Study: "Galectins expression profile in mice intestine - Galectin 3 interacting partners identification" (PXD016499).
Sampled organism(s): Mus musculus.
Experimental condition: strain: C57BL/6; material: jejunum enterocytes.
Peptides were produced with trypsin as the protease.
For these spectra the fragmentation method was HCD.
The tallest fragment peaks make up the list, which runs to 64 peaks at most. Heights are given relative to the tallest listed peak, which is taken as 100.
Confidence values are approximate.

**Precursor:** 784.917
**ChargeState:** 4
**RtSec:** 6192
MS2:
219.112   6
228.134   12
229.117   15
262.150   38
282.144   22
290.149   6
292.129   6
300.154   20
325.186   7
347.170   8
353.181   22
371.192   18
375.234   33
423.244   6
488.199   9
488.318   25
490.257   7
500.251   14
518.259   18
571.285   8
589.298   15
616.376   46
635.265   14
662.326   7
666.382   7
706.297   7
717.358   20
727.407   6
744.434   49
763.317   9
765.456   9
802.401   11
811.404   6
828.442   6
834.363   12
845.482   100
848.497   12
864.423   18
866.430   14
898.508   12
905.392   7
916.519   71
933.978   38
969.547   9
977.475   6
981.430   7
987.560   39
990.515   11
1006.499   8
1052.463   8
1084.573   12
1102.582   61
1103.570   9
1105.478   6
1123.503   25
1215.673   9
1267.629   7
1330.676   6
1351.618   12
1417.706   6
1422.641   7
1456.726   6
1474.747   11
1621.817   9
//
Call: INIDPLVTYQLPFNQLHEALELFHSGK - 60%
Observed mass: 3135.639 Da
Peaks accounted for: 1267.629 is y11; 933.978 is y16 2+; 990.515 is y17 2+; 228.134 is b2; 666.382 is b6; 765.456 is b7; 848.497 is b8-H2O